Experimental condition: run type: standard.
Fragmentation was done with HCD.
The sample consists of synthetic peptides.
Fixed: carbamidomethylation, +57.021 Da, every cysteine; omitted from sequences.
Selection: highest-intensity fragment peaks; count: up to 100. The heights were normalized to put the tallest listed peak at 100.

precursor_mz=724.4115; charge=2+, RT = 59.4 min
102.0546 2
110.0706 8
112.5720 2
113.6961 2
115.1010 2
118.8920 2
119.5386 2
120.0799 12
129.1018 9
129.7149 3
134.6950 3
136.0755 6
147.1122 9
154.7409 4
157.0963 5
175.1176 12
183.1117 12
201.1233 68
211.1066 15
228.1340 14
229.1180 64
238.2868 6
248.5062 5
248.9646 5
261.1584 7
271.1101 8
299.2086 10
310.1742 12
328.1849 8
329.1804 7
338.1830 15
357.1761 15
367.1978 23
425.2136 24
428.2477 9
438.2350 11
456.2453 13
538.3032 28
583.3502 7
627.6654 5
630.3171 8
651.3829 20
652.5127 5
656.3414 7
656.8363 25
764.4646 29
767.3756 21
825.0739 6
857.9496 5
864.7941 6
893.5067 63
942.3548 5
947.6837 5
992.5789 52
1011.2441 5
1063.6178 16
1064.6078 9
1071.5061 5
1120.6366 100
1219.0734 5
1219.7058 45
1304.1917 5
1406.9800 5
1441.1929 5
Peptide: EVVGAVELLLSYR - firm, 99%
Bond coverage: 11 of 12; Measured neutral mass: 1446.808 Da
What each peak is:
a1: 102.05
int VG-CO: 129.10
imm(Y): 136.08
int VG: 157.10
y1: 175.12
a2: 201.12
b2-H2O: 211.11
int VGA: 228.13
b2: 229.12
b3-H2O: 310.17
b3: 328.18
y2: 338.18
int GAVE: 357.18
b4-H2O: 367.20
y3: 425.21
a5: 428.25
b5-H2O: 438.24
b5: 456.25
y4: 538.30
y5: 651.38
y6: 764.46
y7: 893.51
y8: 992.58
y9: 1063.62
y10: 1120.64
y11: 1219.71